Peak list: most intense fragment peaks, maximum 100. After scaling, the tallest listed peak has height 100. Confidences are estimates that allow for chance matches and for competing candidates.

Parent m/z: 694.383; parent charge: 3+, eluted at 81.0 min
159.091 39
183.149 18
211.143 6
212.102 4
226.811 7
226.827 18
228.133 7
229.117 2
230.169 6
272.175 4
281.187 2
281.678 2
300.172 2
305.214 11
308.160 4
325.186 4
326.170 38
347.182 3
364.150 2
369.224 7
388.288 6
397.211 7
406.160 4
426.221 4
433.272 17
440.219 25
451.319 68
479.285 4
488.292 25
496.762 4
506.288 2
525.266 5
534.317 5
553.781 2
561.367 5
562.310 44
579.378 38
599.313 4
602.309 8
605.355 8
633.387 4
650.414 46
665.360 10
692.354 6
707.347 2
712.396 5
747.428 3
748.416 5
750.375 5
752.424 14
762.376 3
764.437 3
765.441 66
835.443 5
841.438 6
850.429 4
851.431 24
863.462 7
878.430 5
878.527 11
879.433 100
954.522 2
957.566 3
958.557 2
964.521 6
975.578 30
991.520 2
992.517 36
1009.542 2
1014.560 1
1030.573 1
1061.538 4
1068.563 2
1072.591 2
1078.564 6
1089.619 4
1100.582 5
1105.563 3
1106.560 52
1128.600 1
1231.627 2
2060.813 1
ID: [TMTpro]-QEMWINPLDAQK[TMTpro] (firm, 99%)
Monoisotopic mass: 2080.1272 Da; Cleavages seen: 10 of 11; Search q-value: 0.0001; Observed mass: 2080.127 Da; Residues whose order the peaks leave open: M3-W4
Ions assigned: 159.091 (immonium W) | 183.149 (internal PL-28) | 211.143 (internal PL) | 212.102 (internal NP) | 228.133 (internal IN) | 229.117 (internal LD) | 272.175 (internal WI-28) | 281.678 (y2-17(2+)) | 300.172 (internal WI) | 305.214 (tag ion) | 325.186 (internal INP) | 326.170 (internal PLD) | 433.272 (b1) | 451.319 (y1) | 479.285 (y6-18(2+)) | 488.292 (y6(2+)) | 525.266 (internal PLDAQ) | 534.317 (a2) | 561.367 (y2-18) | 562.310 (b2) | 579.378 (y2) | 633.387 (y3-17) | 650.414 (y3) | 665.360 (a3) | 747.428 (y4-18) | 748.416 (y4-17) | 765.441 (y4) | 878.527 (y5) | 879.433 (b4) | 957.566 (y6-18) | 958.557 (y6-17) | 964.521 (a5) | 975.578 (y6) | 992.517 (b5) | 1072.591 (y7-17) | 1078.564 (a6) | 1089.619 (y7) | 1106.560 (b6)

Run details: Digested with trypsin. Mass spectrometer: Orbitrap Fusion Lumos.